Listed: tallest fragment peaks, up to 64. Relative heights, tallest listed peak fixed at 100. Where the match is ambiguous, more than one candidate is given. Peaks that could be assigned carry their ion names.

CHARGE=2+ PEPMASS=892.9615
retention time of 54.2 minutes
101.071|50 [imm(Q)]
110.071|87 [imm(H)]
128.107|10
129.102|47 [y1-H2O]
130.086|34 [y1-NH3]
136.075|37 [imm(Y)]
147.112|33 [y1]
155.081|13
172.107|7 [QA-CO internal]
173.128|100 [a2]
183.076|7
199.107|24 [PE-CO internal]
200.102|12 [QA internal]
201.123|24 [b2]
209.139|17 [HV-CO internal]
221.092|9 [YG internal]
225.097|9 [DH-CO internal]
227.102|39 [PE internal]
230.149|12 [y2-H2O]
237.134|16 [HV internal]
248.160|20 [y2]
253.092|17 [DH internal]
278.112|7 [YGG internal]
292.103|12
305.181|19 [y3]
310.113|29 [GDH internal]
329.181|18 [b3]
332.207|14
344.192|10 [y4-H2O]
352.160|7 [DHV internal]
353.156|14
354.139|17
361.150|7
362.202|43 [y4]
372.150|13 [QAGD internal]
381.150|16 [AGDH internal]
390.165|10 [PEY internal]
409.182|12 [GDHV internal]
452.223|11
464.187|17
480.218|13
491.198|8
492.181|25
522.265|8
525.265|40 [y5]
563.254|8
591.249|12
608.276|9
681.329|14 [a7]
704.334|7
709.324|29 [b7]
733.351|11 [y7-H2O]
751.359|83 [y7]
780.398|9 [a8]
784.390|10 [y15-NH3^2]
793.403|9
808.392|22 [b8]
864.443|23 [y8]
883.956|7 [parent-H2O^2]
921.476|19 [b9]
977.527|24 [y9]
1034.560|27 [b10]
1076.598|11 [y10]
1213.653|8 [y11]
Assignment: TVQAGDHVLLPEYGGTK
Estimated confidence: 0.99
Mods: none | Elemental formula: C79H125N21O26 | Precursor mass error: -1.1 ppm | Explained intensity: 83% | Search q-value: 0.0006 | From protein: 10 kDa heat shock protein, mitochondrial (Bm13879, A0A1I9GCQ5) | Location: 119-135 | Protein's organism: Brugia malayi | Precursor neutral mass: 1783.908 Da

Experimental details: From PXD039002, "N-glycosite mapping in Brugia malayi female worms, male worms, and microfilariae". Species sampled: Brugia malayi. Sample conditions: material: microfilariae; time: microfilariae; treatment: PNGase F deglycosylation in 18O water; extract: total tryptic peptides (no enrichment). The proteins underwent trypsin digestion. The instrument in this experiment was Q Exactive; ions were fragmented by HCD.